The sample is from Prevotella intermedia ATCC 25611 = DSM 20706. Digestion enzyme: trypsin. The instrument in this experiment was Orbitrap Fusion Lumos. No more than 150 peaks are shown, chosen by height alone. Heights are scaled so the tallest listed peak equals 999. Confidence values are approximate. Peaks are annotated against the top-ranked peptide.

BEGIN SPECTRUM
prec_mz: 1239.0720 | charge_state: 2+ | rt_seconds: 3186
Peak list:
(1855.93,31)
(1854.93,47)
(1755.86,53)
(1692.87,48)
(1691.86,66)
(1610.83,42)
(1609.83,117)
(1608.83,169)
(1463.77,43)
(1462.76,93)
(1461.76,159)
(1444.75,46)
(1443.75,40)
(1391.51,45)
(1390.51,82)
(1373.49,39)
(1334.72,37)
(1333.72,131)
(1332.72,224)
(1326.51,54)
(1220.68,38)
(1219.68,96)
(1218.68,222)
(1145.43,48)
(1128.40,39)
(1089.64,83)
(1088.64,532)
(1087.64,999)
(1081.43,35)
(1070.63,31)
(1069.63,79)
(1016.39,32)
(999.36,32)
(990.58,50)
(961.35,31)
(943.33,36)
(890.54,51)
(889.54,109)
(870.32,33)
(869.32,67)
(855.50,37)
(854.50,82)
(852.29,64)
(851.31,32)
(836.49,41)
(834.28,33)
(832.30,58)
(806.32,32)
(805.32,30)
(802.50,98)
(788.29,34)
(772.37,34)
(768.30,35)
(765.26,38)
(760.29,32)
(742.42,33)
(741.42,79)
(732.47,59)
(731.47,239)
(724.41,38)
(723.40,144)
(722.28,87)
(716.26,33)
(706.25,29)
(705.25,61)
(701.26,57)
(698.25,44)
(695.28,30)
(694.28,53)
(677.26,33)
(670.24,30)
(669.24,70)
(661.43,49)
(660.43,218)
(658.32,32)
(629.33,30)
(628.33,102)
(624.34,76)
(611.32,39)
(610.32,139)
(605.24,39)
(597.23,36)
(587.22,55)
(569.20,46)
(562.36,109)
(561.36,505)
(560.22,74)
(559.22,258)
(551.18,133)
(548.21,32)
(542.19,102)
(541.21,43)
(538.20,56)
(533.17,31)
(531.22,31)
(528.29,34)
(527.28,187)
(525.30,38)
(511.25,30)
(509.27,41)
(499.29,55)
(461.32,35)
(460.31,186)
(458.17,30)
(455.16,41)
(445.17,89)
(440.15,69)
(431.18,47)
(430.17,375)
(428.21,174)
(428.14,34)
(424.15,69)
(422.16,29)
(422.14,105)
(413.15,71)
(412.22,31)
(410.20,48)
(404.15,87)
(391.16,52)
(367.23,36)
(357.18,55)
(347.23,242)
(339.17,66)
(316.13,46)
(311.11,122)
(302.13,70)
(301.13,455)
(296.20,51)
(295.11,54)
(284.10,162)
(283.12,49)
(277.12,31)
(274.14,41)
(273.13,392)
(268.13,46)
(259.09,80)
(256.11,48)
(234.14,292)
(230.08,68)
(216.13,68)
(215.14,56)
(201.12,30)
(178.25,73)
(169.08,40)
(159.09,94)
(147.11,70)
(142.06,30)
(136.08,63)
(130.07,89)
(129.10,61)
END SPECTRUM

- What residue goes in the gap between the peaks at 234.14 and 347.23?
  The two peaks differ by 113.09; this matches leucine or isoleucine (L/I), residue mass 113.08.

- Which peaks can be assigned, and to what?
  y1: 147.11
y2: 234.14
y3: 347.23
y4: 460.31
y5: 561.36
y6: 660.43
y7: 731.47
y8: 802.50
y9: 889.54
y10: 990.58
y11: 1087.64
y12: 1218.68
y13: 1332.72
y14: 1461.76
y15: 1608.83
y16: 1755.86
b2: 301.13
b3: 430.17
b4: 559.22
b5: 722.28
b6: 869.32
b7: 1016.39
b8: 1145.43
b10: 1390.51
y1-H2O: 129.10
y2-H2O: 216.13
y11-H2O: 1069.63
y14-H2O: 1443.75
y14-NH3: 1444.75
y16-CH4SO: 1691.86
y17-CH4SO: 1854.93
b2-H2O: 283.12
b2-NH3: 284.10
b3-NH3: 413.15
b4-H2O: 541.21
b4-NH3: 542.19
b5-NH3: 705.25
b6-CH4SO: 805.32
b6-H2O: 851.31
b6-NH3: 852.29
b7-NH3: 999.36
b8-CH4SO: 1081.43
b8-NH3: 1128.40
b10-CH4SO: 1326.51
b10-NH3: 1373.49
a2: 273.13
a4: 531.22
a5: 694.28
int(VT): 201.12
int(TL): 215.14
int(EE): 259.09
int(FE): 277.12
int(M[Oxidation]F): 295.11
int(YM[Oxidation]): 311.11
int(WE): 316.13
int(PTSA): 357.18
int(FEN): 391.16
int(EYM[Oxidation]-H2O): 422.14
int(M[Oxidation]FE): 424.15
int(PTSAA): 428.21
int(EYM[Oxidation]): 440.15
int(WEE): 445.17
int(YM[Oxidation]F): 458.17
int(PTSAAV): 527.28
int(M[Oxidation]FEN): 538.20
int(EYM[Oxidation]F): 587.22
imm(Y): 136.08
imm(W): 159.09
a2 iso1: 274.14
b2 iso1: 302.13
b3 iso1: 431.18
y4 iso1: 461.32
int(PTSAAV) iso1: 528.29
b4 iso1: 560.22
y5 iso1: 562.36
y6 iso1: 661.43
b5-NH3 iso1: 706.25
y7 iso1: 732.47
b6-CH4SO iso1: 806.32
b6 iso1: 870.32
y9 iso1: 890.54
y11-H2O iso1: 1070.63
y11 iso1: 1088.64
y11 iso2: 1089.64
y12 iso1: 1219.68
y12 iso2: 1220.68
y13 iso1: 1333.72
y13 iso2: 1334.72
b10 iso1: 1391.51
y14 iso1: 1462.76
y14 iso2: 1463.77
y15 iso1: 1609.83
y15 iso2: 1610.83
y16-CH4SO iso1: 1692.87
y17-CH4SO iso1: 1855.93

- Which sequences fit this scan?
  NWEEYM[Oxidation]FENMPTSAAVTLLSK (prob. 0.99)

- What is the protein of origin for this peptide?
  Gliding motility protein GldM (CTM58_06745, A0A2G9IHS1), residues 180 to 200; it is shared, with other genes numbering 9.

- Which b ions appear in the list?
  b2, b3, b4, b5, b6, b7, b8 and b10.

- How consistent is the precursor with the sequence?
  m/z (calc) = 1239.0718; error = +0.2 ppm.